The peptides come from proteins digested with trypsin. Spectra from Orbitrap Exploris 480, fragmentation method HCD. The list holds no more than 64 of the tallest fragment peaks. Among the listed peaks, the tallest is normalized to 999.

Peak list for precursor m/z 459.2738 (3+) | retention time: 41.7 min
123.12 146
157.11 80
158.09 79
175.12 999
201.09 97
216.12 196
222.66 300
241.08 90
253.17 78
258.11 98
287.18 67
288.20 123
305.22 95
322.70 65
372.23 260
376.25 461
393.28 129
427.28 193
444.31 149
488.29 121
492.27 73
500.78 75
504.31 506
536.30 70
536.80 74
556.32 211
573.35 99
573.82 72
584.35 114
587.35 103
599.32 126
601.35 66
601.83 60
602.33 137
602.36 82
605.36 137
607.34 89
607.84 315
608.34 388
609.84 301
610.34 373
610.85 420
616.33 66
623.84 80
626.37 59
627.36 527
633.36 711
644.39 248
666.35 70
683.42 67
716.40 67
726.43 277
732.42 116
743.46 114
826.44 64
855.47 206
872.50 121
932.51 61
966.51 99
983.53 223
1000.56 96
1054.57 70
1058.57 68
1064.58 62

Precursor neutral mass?
The neutral mass is 1374.800 Da, from (m/z − 1.00728) × 3.

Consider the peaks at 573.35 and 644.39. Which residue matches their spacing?
The gap amounts to 71.04; the matching residue is alanine (A) at residue mass 71.04.

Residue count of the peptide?
9 residues.

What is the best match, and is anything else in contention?
#1 (+304.21)-AQEVAELRR (0.99)

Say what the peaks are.
157.11	y1-18
158.09	y1-17
175.12	y1
201.09	int. AE
222.66	y3^2+
258.11	int. QE
287.18	y4^2+
305.22	intact tag
322.70	y5^2+
372.23	y6^2+
376.25	b1
427.28	y3-17
444.31	y3
492.27	y8-17^2+
500.78	y8^2+
504.31	b2
556.32	y4-17
573.35	y4
601.35	b8^2+
605.36	a3
616.33	b3-17
626.37	y5-18
627.36	y5-17
633.36	b3
644.39	y5
726.43	y6-17
732.42	b4
743.46	y6
855.47	y7-17
872.50	y7
932.51	b6
983.53	y8-17
1000.56	y8

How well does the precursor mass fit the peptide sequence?
Theoretical m/z = 459.2707, thus error = +6.7 ppm.

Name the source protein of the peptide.
CAP-Gly domain-containing linker protein 1 (Clip1, Q922J3), residues 476 to 484.

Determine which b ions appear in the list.
b1, b2, b3, b4, b6 and b8.

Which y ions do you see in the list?
y1, y3, y4, y5, y6, y7 and y8.